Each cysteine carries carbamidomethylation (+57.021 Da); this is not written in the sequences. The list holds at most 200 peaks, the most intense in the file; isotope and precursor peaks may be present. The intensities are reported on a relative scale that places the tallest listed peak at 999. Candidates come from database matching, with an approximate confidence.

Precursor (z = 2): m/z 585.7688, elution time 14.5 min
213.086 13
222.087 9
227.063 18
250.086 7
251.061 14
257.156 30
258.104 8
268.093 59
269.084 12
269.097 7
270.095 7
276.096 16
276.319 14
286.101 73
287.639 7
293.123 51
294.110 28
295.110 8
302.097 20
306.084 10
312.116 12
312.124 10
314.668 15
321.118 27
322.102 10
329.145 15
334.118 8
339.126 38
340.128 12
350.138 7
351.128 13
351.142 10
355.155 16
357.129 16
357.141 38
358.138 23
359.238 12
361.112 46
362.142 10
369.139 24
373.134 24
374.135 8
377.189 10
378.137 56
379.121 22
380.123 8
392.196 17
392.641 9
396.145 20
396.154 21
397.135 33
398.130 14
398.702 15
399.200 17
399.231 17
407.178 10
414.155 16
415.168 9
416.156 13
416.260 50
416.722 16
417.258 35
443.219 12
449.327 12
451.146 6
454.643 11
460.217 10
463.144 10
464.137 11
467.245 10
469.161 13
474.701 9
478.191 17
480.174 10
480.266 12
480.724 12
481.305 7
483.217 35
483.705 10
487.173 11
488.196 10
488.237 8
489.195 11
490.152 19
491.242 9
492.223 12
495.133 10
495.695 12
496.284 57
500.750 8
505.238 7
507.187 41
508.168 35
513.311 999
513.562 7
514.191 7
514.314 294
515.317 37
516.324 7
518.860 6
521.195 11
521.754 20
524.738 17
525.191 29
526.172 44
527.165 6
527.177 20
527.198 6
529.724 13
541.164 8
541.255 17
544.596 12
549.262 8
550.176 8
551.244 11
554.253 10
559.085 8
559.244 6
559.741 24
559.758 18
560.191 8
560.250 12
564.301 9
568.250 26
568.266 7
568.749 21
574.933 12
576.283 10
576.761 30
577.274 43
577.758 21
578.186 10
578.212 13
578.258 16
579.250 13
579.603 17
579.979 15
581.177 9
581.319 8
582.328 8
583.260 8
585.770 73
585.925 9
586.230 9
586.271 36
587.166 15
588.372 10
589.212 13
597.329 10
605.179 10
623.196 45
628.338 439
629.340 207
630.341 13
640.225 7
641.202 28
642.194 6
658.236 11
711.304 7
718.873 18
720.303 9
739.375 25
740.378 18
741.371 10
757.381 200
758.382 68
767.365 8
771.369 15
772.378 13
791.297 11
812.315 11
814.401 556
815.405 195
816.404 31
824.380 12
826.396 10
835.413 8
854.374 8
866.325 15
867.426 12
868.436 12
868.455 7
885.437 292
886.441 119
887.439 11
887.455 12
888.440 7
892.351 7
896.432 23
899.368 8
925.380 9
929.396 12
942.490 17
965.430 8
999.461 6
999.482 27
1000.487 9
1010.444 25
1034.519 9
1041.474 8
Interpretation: [+42.0106]-ENAGEDPGLAR
Probability: 70%
Also possible: another sequence or form (prob. 30%)
Observed mass: 1169.523 Da
Peak labels: int DP (213.086), y(5)^2 (257.156), a(2) (258.104), b(2)-H2O (268.093), b(2)-H2O 13C (269.097), b(2) (286.101), int GED (302.097), y(6)^2 (314.668), a(3) (329.145), b(3)-H2O (339.126), b(3)-H2O 13C (340.128), b(3) (357.141), y(3) (359.238), int AGED (373.134), int AGED 13C (374.135), b(4)-H2O (396.154), b(4)-NH3 (397.135), y(8)-H2O^2 (398.702), y(4)-NH3 (399.231), b(4) (414.155), y(4) (416.260), y(9)^2 (443.219), y(10)-H2O^2 (491.242), y(5)-NH3 (496.284), y(5) (513.311), y(5) 13C (514.314), y(5) 13C2 (515.317), y(5) 13C3 (516.324), b(5)-H2O (525.191), b(5)-NH3 (526.172), b(5)-NH3 13C (527.177), p-H2O^2 (576.761), p^2 (585.770), p^2 13C (586.271), y(6) (628.338), y(6) 13C (629.340), y(6) 13C2 (630.341), b(6)-H2O (640.225), b(6)-NH3 (641.202), b(6) (658.236), y(7)-H2O (739.375), y(7)-H2O 13C (740.378), y(7) (757.381), y(7) 13C (758.382), y(8) (814.401), y(8) 13C (815.405), y(8) 13C2 (816.404), y(9)-H2O (867.426), y(9)-H2O 13C (868.436), y(9) (885.437), y(9) 13C (886.441), y(9) 13C2 (887.439), y(9) 13C3 (888.440), b(9) (925.380), y(10) (999.482), y(10) 13C (1000.487)

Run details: The analysed material came from Homo sapiens. Immunoprecipitation coupled to mass spectrometry was used to find proteins interacting with Golm1 (GP73). A high-affinity anti-Golm1 monoclonal antibody or control IgG was used to pull down proteins from human cell line lysates, and proteins enriched in or exclusive to the Golm1 pull-down were considered putative partners. Sample details: strain: HIEC-6; treatment: anti-Golm1 (GP73) antibody pull-down; extract: immunoprecipitation. Protein cleavage by trypsin. The mass spectrometer was Bruker Daltonics timsTOF series.